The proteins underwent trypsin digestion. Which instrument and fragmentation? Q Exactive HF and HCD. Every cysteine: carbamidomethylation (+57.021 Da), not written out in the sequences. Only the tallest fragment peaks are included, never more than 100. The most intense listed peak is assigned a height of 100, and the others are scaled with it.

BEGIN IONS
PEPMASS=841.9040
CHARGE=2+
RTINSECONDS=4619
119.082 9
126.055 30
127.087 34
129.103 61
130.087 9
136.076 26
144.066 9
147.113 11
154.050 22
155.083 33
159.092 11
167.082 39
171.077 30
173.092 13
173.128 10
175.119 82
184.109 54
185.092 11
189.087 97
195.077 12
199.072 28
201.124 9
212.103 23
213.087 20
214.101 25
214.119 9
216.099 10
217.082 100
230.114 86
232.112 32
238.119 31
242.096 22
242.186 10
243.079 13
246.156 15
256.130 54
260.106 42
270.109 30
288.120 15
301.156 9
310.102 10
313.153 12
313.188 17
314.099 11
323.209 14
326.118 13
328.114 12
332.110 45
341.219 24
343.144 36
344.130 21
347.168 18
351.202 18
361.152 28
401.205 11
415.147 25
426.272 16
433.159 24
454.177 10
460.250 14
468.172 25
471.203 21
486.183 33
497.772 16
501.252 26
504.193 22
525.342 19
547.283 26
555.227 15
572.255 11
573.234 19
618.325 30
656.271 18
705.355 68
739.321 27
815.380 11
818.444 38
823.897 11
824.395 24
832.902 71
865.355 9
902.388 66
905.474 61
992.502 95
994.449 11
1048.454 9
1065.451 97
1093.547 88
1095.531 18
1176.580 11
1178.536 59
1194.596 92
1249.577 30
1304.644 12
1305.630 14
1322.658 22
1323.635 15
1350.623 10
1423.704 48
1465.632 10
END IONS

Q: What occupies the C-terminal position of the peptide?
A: The residue is arginine (R).

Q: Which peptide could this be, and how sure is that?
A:
1) QMTQTTSSLSASLGDR	almost certain

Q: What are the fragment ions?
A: y1 (175.119), a2 (232.112), b2-18 (242.096), b2-17 (243.079), b2 (260.106), b3-18 (343.144), b3-17 (344.130), y3 (347.168), b3 (361.152), y8-17(2+) (401.205), y4 (460.250), b4-18 (471.203), y5 (547.283), b5-18 (572.255), b5-17 (573.234), y6 (618.325), y7 (705.355), y8 (818.444), parent-18(2+) (832.902), y9 (905.474), y10 (992.502), b10-17 (1048.454), y11 (1093.547), y12-18 (1176.580), y12 (1194.596), y13-18 (1304.644), y13-17 (1305.630), y13 (1322.658), y14 (1423.704)

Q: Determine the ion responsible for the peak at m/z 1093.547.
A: m/z 1093.547 is labelled y11, which refers to the last 11 residues (TSSLSASLGDR), charge 1+.

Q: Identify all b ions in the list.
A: b2 and b3.

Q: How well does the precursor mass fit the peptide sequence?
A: The theoretical m/z is 841.9043, which gives an error of -0.4 ppm.

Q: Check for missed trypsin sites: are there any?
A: Count: 0.